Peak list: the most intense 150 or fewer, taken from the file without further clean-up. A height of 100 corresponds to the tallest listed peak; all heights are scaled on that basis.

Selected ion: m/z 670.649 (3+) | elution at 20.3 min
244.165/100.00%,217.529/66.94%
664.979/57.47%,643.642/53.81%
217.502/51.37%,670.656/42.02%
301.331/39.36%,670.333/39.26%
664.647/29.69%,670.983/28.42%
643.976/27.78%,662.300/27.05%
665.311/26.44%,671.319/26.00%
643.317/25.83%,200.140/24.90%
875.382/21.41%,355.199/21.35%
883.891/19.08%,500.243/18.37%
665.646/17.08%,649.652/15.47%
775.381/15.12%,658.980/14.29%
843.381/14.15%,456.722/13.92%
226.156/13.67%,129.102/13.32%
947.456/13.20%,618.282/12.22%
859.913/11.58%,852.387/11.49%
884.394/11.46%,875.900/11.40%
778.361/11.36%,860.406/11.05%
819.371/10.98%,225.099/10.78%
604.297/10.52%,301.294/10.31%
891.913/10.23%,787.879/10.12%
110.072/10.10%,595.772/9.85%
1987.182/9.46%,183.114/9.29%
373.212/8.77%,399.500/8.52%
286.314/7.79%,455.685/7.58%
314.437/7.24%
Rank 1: QVEVRM[Oxidation]HDSHLSSDEPK, probability 0.90
PTMs: oxidation on M6
Elemental formula: C82H132N26O31S
Calculated mass: 2008.9273 Da
Matched intensity: 46%
Cleavages seen: 7 of 16
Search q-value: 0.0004
Observed mass: 2008.925 Da
Residues whose order the peaks leave open: Q1-V2, E3-D8, S12-D14, P16-K17
Identified fragments: 244.165 is y2 | 664.979 is precursor-NH3³⁺ | 664.647 is precursor-H2O³⁺ | 662.300 is y6 | 665.311 is precursor-NH3³⁺ iso1 | 200.140 is a2 | 875.382 is b15-NH3²⁺ | 355.199 is y3-H2O | 883.891 is b15²⁺ | 500.243 is y9²⁺ | 665.646 is precursor-NH3³⁺ iso2 | 775.381 is y7 | 456.722 is y8²⁺ | 226.156 is y2-H2O | 129.102 is y1-H2O | 618.282 is b10²⁺ | 859.913 is y15-CH4SO²⁺ | 884.394 is b15²⁺ iso1 | 819.371 is b14²⁺ | 225.099 is SH internal | 891.913 is y15²⁺ | 110.072 is imm. H | 373.212 is y3

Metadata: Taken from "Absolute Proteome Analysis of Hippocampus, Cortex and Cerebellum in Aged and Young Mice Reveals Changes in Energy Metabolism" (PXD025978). The sample originates from Mus musculus. Sample conditions: strain: C57BL/10J; extract: SDS lysate, MED FASP LysC and trypsin digest. Enzymatic digestion was performed using trypsin. MS/MS on Q Exactive HF, fragmentation by HCD.